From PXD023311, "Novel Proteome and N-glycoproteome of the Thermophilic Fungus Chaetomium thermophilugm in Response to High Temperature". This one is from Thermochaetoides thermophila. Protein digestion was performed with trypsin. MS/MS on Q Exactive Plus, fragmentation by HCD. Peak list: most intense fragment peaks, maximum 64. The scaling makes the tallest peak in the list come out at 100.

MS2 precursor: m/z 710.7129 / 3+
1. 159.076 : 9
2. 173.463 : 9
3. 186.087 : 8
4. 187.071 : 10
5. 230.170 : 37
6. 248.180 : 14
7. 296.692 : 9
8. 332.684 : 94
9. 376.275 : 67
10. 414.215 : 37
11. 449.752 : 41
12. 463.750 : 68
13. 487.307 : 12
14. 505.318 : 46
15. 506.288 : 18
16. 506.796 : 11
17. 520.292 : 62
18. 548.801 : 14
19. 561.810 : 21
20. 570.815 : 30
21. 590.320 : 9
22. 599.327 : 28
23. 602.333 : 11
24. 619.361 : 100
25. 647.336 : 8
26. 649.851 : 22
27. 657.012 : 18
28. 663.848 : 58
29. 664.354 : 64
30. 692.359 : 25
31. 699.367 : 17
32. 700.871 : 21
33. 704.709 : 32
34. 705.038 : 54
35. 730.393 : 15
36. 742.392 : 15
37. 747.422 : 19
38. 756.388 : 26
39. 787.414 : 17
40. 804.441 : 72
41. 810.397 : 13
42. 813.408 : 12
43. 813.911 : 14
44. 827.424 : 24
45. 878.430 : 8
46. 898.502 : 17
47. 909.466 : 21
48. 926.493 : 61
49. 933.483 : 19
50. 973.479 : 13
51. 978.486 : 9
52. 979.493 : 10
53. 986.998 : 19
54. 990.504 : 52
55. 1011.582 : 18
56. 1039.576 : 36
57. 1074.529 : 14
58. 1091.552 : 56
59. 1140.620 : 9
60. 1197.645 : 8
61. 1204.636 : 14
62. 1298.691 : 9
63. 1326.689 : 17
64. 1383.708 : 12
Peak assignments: 376.275 y1 +K[TMT6plex] | 505.318 y2 +E | 619.361 y3 +N | 747.422 y4 +Q | 804.441 y5 +G | 933.483 y6 +E | 990.504 y7 +G | 1091.552 y8 +T | 1204.636 y9 +I | 332.684 b3^2 +[TMT6plex]-RYD | 827.424 b4 +Y | 414.215 b4^2 | 926.493 b5 +V | 463.750 b5^2 | 1039.576 b6 +I | 520.292 b6^2 | 1140.620 b7 +T | 570.815 b7^2 | 1197.645 b8 +G | 599.327 b8^2 | 1326.689 b9 +E | 663.848 b9^2 | 1383.708 b10 +G | 692.359 b10^2 | 756.388 b11^2 +Q | 813.408 b12^2 +N | 487.307 y2-H2O | 602.333 y3-NH3 | 730.393 y4-NH3 | 787.414 y5-NH3 | 973.479 y7-NH3 | 1074.529 y8-NH3 | 647.336 b3-NH3 | 810.397 b4-NH3 | 909.466 b5-NH3 | 561.810 b7-H2O^2 | 590.320 b8-H2O^2 | 898.502 a5 | 1011.582 a6 | 1298.691 a9 | 704.709 precursor-H2O^3 | 705.038 precursor-NH3^3 | 159.076 int. TG | 186.087 int. GQ | 187.071 int. GE | 230.170 intact tag | 664.354 b9^2 M+1 | 813.911 b12^2 M+1
Proposed sequence: [TMT6plex]-RYDYVITGEGQNEK[TMT6plex]
Confidence: 0.99
Molecular formula: C88[13C]8H150N22[15N]2O30
Monoisotopic mass: 2129.1159 Da
Error: +0.5 ppm
Bonds covered: 11 of 13
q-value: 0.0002
Organism: Chaetomium thermophilum
Neutral mass: 2129.117 Da